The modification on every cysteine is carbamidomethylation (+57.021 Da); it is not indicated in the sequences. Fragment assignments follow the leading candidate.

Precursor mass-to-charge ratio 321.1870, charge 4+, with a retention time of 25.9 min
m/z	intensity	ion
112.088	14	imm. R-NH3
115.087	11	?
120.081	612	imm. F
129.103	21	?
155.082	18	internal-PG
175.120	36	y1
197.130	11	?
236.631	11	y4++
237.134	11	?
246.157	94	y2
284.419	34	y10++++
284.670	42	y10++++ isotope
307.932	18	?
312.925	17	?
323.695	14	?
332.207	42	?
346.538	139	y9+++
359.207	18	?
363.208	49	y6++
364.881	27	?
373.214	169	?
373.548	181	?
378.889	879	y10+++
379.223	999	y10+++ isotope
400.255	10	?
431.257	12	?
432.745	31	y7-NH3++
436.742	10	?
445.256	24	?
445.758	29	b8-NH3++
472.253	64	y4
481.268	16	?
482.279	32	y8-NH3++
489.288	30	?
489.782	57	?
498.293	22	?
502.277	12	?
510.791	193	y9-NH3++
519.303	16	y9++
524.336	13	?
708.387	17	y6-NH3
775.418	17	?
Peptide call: FPGVRPRPEAR (99%)
Elemental formula: C57H92N20O14
Calculated monoisotopic mass: 1280.7102 Da
Bond coverage: 6 of 10
Taxon: Homo sapiens
Neutral mass: 1280.719 Da
Order taken from the database: G3-R5, P6-R7, P8-E9

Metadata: This sample is of Homo sapiens origin. MS/MS fragmentation: HCD.